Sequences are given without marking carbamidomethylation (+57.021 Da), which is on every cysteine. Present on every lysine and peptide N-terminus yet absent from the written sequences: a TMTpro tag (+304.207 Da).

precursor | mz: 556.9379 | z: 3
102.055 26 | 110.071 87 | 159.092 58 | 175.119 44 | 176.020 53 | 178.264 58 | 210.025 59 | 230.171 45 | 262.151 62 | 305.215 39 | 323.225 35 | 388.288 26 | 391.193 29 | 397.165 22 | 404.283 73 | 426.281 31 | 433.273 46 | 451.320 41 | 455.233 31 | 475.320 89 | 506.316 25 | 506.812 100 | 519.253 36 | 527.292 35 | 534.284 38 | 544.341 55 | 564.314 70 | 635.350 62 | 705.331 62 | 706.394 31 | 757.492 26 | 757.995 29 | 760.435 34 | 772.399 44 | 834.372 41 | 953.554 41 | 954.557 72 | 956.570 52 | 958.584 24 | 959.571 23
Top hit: VACAEEWQESR
How sure: 0.99
Next best: none found
Mods: only the fixed ones | Molecular formula: C64[13C]7H110N18[15N]2O24S | Theoretical neutral mass: 1667.7898 Da | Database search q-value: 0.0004 | Protein: TIP41-like protein (Tiprl, Q8BH58) | Position in protein: 85-95 | Protein's organism: Mus musculus | Measured neutral mass: 1667.792 Da | Stretches of unproven order: none
Labelled peaks:
102.055 26 <imm. E> | 110.071 87 <?> | 159.092 58 <imm. W> | 175.119 44 <y1> | 176.020 53 <?> | 178.264 58 <?> | 210.025 59 <?> | 230.171 45 <?> | 262.151 62 <y2> | 305.215 39 <whole tag> | 323.225 35 <?> | 388.288 26 <?> | 391.193 29 <y3> | 397.165 22 <?> | 404.283 73 <b1> | 426.281 31 <?> | 433.273 46 <?> | 451.320 41 <?> | 455.233 31 <?> | 475.320 89 <b2> | 506.316 25 <?> | 506.812 100 <?> | 519.253 36 <y4> | 527.292 35 <?> | 534.284 38 <?> | 544.341 55 <?> | 564.314 70 <?> | 635.350 62 <b3> | 705.331 62 <y5> | 706.394 31 <b4> | 757.492 26 <?> | 757.995 29 <?> | 760.435 34 <?> | 772.399 44 <?> | 834.372 41 <y6> | 953.554 41 <?> | 954.557 72 <?> | 956.570 52 <?> | 958.584 24 <?> | 959.571 23 <?>

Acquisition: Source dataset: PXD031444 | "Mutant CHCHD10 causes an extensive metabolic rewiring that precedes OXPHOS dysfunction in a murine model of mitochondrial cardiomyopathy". The sample was obtained from Mus musculus. Digestion enzyme: trypsin. Mass spectrometer Orbitrap Fusion Lumos, fragmentation HCD.